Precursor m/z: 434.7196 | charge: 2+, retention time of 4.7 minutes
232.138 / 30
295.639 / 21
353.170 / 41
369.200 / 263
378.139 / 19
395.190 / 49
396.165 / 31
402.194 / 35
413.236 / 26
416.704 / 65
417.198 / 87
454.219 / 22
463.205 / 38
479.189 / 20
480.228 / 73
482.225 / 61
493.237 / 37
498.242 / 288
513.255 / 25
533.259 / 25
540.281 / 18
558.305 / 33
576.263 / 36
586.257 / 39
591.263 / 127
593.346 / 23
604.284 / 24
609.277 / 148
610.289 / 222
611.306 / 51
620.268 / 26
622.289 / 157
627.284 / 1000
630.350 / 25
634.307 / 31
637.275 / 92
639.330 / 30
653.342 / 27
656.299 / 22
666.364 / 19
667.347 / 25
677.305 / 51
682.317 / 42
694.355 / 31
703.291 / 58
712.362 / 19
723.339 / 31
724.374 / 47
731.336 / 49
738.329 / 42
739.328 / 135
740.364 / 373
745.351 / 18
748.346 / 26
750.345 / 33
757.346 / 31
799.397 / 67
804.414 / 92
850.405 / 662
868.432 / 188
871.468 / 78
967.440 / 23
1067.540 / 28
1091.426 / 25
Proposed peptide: QIEEHGR
Estimated confidence: confident, 99%
Alternative assignments: none
Monoisotopic mass: 867.4199 Da | Mass error: +5.5 ppm | Bonds covered: 5 of 6 | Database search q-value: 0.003
Fragment assignments:
627.284: y5
740.364: y6
498.242: y4
369.200: y3
868.432: precursor
609.277: y5-18
480.228: y4-18
482.225: b4-18
723.339: y6-17
232.138: y2
620.268: b5-17

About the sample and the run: Origin (species): Mus musculus. Sample details: extract: BONCAT-labelled protein enrichment (DBCO beads). Proteolysis was carried out with trypsin. Instrument: timsTOF Pro.